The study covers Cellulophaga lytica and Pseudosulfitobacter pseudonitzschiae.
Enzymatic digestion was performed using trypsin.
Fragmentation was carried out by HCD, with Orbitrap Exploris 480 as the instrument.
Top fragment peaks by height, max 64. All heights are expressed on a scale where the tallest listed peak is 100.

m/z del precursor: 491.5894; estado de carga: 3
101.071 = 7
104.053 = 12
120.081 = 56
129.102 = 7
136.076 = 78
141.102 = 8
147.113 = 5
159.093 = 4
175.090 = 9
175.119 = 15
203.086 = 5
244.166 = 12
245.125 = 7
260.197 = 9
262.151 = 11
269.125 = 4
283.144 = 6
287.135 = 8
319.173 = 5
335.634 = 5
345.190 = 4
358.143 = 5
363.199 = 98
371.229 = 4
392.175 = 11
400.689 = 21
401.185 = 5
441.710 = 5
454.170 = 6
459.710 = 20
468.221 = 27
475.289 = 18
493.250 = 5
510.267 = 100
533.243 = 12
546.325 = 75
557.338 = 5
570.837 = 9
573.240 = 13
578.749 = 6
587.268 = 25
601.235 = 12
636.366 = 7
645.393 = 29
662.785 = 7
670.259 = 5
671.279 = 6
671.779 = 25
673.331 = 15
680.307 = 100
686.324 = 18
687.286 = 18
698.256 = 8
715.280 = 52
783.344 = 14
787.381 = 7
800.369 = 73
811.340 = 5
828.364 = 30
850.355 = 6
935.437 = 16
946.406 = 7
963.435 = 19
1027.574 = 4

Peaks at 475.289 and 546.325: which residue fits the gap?
Taking the difference yields 71.036, in agreement with alanine (A), residue mass 71.037.

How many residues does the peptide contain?
Residues: 13.

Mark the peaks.
101.071 (Q immonium), 120.081 (F immonium), 129.102 (y1-H2O), 147.113 (y1), 260.197 (y2), 269.125 (internal ASQ-H2O), 287.135 (internal ASQ), 358.143 (b6++), 371.229 (y3-NH3), 454.170 (b4), 475.289 (y4), 546.325 (y5), 573.240 (a5), 601.235 (b5), 645.393 (y6), 687.286 (a6), 698.256 (b6-NH3), 715.280 (b6), 811.340 (b7-NH3), 828.364 (b7)

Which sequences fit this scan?
SDNHFNIVASQLK
Reliability: very high, 99%
Another precursor seems to contribute: IWRDDNYFTSR (3+, m/z 491.57): 175.119 (y1), 262.151 (y2), 363.199 (y3), 510.267 (y4), 673.331 (y5), 686.324 (b5), 800.369 (b6), 963.435 (b7)